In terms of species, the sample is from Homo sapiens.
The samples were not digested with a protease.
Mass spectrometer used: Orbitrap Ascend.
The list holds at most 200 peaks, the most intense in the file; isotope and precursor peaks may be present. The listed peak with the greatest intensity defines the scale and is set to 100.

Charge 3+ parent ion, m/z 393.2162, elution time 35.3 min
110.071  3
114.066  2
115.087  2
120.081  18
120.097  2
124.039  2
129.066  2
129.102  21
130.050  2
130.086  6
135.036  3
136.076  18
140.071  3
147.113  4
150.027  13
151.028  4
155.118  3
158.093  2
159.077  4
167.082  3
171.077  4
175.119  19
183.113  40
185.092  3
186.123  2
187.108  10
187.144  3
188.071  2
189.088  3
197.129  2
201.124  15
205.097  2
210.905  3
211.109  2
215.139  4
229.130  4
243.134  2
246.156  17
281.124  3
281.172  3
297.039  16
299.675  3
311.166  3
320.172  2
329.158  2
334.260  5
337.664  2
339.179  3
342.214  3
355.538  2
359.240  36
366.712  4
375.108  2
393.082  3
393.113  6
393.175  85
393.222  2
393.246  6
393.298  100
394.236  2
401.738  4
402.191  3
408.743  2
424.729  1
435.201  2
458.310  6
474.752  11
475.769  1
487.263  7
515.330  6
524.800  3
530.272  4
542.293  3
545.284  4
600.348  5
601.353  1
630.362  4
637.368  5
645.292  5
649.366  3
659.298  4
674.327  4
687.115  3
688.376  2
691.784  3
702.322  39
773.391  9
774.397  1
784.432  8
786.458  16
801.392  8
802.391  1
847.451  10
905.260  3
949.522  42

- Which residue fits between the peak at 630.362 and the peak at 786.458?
  The gap equals 156.096 and corresponds to arginine (R), which has a residue mass of 156.101.

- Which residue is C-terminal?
  Arginine, R.

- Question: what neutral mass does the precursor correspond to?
  That works out to 1176.627 Da: (m/z − 1.00728) × 3.

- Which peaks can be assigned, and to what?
  175.119	y_1 +R
246.156	y_2 +A
359.240	y_3 +I
458.310	y_4 +V
515.330	y_5 +G
630.362	y_6 +D
786.458	y_7 +R
949.522	y_8 +Y
524.800	y_9²⁺ +V
158.093	y_1-NH3
229.130	y_2-NH3
342.214	y_3-NH3
211.109	b_2-H2O
530.272	b_4-H2O
702.322	b_6-H2O
801.392	b_7-H2O
201.124	a_2
320.172	internal YR
329.158	internal RDG
435.201	internal YRD
136.076	imm(Y)
802.391	b_7-H2O+i

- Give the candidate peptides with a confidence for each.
  EVYRDGVIAR
Estimated confidence: very high, 99%

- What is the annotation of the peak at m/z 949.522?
  m/z 949.522 is labelled y_8, which refers to the last 8 residues (YRDGVIAR), charge 1+.